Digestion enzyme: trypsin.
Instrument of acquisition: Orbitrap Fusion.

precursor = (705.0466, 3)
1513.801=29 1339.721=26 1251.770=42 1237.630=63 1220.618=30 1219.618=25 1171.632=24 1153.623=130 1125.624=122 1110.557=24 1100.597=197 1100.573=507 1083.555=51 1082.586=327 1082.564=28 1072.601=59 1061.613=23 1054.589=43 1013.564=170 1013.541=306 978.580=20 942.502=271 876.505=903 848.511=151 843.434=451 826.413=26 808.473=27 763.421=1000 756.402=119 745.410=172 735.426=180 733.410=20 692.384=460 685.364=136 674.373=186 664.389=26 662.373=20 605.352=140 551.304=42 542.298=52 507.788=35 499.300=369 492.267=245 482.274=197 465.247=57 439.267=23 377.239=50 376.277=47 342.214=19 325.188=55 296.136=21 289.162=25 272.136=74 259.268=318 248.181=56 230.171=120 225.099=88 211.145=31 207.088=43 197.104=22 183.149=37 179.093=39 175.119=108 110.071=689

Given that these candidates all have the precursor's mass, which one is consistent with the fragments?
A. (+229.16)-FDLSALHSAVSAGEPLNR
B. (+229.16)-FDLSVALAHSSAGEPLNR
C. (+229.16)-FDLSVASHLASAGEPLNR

Select A ((+229.16)-FDLSALHSAVSAGEPLNR). Matching the b and y ions to the spectrum gives 19 for A, 10 for B and 10 for C.

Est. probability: 0.99
Matched peaks: 110.071 = imm H; 175.119 = y1; 183.149 = int(PL-CO); 197.104 = int(HS-CO); 207.088 = int(HS-H2O); 211.145 = int(PL); 225.099 = int(HS); 230.171 = whole tag; 272.136 = y2-NH3; 289.162 = y2; 296.136 = int(HSA); 325.188 = int(PLN); 377.239 = b1; 482.274 = y4-NH3; 492.267 = b2; 499.300 = y4; 605.352 = b3; 664.389 = a4; 674.373 = b4-H2O; 685.364 = y6; 692.384 = b4; 735.426 = a5; 745.410 = b5-H2O; 756.402 = y7; 763.421 = b5; 826.413 = y8-NH3; 843.434 = y8; 848.511 = a6; 876.505 = b6; 942.502 = y9; 1013.541 = y10; 1013.564 = b7; 1072.601 = a8; 1082.564 = y11-H2O; 1082.586 = b8-H2O; 1083.555 = y11-NH3; 1100.573 = y11; 1100.597 = b8; 1153.623 = b9-H2O; 1171.632 = b9; 1219.618 = y12-H2O; 1220.618 = y12-H2O 13C; 1237.630 = y12; 1339.721 = b11-H2O